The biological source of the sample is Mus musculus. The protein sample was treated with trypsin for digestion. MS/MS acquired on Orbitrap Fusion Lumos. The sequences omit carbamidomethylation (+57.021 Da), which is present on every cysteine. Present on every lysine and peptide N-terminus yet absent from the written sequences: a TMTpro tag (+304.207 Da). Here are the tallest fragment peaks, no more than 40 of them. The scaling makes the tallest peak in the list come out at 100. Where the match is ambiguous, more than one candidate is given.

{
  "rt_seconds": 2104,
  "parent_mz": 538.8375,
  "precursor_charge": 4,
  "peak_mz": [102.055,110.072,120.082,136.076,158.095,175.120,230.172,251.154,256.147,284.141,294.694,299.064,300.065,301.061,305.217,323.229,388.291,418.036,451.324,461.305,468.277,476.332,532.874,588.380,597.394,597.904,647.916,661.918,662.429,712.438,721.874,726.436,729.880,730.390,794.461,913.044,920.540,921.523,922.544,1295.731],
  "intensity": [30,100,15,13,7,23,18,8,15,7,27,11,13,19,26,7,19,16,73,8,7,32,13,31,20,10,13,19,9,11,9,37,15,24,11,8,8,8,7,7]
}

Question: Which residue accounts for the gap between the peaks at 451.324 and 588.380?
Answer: The separation is 137.056, consistent with histidine (H) at residue mass 137.059.

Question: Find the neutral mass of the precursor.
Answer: The neutral mass is 2151.321 Da, from (m/z − 1.00728) × 4.

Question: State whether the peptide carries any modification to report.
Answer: No modification to report.

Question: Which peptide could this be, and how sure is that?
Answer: TLKLEEELHK - very strong

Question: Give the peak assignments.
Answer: 102.055 imm E | 110.072 imm H | 251.154 internal LH | 294.694 y(2)^2 | 305.217 intact tag | 451.324 y(1) | 476.332 b(3)^2 | 532.874 b(4)^2 | 588.380 y(2) | 597.394 b(5)^2 | 661.918 b(6)^2 | 726.436 b(7)^2

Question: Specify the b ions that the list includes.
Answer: b3, b4, b5, b6 and b7.

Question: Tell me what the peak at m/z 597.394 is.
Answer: m/z 597.394 represents b(5)^2, namely the first 5 residues (TLKLE), charge 2+.

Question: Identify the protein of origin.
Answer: GRIP and coiled-coil domain-containing protein 1 (Gcc1, Q9D4H2), residues 578 to 587.